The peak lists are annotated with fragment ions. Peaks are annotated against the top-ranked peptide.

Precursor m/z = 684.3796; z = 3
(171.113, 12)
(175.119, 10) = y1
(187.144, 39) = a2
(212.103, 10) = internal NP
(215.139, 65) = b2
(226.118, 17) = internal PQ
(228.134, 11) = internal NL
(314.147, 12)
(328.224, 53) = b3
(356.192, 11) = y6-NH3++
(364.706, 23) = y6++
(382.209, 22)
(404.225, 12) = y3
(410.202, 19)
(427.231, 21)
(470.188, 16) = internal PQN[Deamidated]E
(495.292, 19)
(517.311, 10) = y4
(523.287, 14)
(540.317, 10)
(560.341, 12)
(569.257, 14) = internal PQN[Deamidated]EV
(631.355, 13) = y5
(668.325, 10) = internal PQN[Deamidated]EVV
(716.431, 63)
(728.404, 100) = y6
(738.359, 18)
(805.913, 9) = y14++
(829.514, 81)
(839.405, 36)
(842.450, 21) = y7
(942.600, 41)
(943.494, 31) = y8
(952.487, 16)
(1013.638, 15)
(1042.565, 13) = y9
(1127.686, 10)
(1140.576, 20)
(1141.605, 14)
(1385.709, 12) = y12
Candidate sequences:
  TLLLPQN[Deamidated]EVVTNPNLTQR 80%
  TLLLPQ[Deamidated]NEVVTNPNLTQR 10%
  TLLLPQNEVVTNPNLTQR isolated at M+1 5%
Observed mass: 2050.117 Da

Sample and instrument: The sample was taken from Maribacter sp. MAR_2009_72. Experimental condition: strain: MAR_2009_72 (DSM 29384); material: cells; medium: HaHa_100V with 0.3 g/L casamino acids; treatment: galactose; dose: 2 g/L; time: harvest at OD600 0.25. Proteolytic enzyme: trypsin. Acquisition: HCD on Q Exactive HF.